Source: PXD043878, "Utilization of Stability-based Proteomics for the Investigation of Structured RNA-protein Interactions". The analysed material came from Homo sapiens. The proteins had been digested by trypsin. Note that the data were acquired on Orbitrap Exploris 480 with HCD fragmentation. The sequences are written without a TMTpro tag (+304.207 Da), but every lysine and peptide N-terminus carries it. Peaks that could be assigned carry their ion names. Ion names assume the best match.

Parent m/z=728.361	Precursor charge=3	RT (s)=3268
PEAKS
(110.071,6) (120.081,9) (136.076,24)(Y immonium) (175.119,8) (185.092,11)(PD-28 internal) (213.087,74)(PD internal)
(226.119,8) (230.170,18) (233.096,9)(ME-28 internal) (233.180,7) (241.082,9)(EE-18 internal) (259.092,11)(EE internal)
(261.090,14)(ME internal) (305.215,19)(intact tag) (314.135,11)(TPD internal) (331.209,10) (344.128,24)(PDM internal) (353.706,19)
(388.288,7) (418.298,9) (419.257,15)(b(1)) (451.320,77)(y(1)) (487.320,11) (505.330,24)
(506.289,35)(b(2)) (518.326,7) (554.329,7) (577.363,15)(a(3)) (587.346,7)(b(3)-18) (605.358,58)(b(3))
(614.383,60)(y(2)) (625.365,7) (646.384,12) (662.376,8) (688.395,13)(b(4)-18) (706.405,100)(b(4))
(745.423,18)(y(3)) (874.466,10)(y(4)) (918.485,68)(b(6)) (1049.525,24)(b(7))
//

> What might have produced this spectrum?
* NSVTPDMMEEMYK: 0.99

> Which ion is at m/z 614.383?
The ion y(2) gives the peak at m/z 614.383; it corresponds to the last 2 residues (YK), charge 1+.

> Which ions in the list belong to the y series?
y1, y2, y3 and y4.

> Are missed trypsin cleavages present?
Zero.